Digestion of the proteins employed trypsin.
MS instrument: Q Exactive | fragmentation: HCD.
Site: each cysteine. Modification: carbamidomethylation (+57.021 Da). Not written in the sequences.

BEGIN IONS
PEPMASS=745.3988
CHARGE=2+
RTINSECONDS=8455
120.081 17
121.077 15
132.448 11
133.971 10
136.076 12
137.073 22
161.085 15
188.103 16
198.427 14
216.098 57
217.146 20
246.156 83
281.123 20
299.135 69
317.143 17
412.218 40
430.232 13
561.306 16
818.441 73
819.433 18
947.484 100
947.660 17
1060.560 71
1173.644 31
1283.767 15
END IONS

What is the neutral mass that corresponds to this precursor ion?
The m/z less the proton mass (1.00728), all multiplied by 2, is 1488.783 Da.

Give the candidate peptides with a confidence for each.
NTTLLEGSLSLDAR (confident, 99%)

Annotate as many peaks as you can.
[(947.484, "y9"), (246.156, "y2"), (818.441, "y8"), (1060.560, "y10"), (299.135, "b3-H2O"), (216.098, "b2"), (412.218, "b4-H2O"), (1173.644, "y11"), (317.143, "b3"), (561.306, "y5"), (188.103, "a2"), (430.232, "b4")]